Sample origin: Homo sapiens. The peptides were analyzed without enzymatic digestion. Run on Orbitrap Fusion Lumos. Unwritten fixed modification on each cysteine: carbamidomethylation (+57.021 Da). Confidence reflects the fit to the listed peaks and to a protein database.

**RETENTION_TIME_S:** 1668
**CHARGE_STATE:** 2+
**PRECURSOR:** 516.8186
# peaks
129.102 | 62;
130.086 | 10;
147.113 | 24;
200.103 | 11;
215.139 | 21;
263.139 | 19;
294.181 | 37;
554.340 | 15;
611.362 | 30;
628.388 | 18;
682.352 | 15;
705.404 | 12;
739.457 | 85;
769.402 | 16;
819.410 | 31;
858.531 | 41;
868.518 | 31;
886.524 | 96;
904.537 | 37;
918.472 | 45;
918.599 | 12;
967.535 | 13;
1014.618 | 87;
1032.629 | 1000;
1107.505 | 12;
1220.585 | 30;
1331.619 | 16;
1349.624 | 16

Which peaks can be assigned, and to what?
y1 = 147.113, y2 = 294.181, b5 = 554.340, b6 = 611.362, b7 = 739.457, b8 = 886.524, y1-H2O = 129.102, y1-NH3 = 130.086, b8-H2O = 868.518, a8 = 858.531, precursor = 1032.629

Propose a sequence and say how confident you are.
RIGQVGKFK (confidence 99%)

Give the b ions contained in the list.
b5, b6, b7 and b8.

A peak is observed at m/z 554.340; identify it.
You are looking at b5 at m/z 554.340, which corresponds to the first 5 residues (RIGQV), charge 1+.